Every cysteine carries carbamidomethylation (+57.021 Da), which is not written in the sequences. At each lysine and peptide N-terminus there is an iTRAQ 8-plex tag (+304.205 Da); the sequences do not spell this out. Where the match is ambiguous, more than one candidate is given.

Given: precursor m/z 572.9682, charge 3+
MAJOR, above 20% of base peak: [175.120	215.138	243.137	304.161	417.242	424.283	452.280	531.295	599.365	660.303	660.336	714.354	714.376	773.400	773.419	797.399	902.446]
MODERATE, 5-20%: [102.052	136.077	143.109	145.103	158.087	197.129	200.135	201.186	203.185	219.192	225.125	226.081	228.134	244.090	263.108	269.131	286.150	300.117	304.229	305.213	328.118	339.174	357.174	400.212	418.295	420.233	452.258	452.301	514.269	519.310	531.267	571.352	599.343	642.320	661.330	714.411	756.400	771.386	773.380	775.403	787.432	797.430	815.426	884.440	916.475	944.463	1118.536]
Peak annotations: 175.120 is y1, 304.161 is y2, 417.242 is y3, 531.295 is y4, 660.336 is y5, 773.419 is y6, 902.446 is y7, 1118.536 is y9, 452.280 is b1, 599.343 is b2, 714.376 is b3, 815.426 is b4, 944.463 is b5, 286.150 is y2-H2O, 400.212 is y3-NH3, 514.269 is y4-NH3, 642.320 is y5-H2O, 756.400 is y6-NH3, 884.440 is y7-H2O, 797.399 is b4-H2O, 424.283 is a1, 571.352 is a2, 787.432 is a4, 916.475 is a5, 226.081 is int(EN-H2O), 228.134 is int(NL), 244.090 is int(EN), 357.174 is int(LEN), 305.213 is whole tag
Candidate sequences:
#1 FFDTELENLER (99%)
Protein: non-specific serine/threonine protein kinase (STK10, A0ABI7Y9T8) | Protein positions: 607-617 | Residues the ladder does not order: none

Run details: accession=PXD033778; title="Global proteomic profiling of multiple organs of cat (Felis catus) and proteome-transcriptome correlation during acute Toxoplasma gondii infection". Species: Felis catus. Conditions of this sample: time: 7 days post-infection. The proteins were cleaved with trypsin. Data were collected on TripleTOF 5600.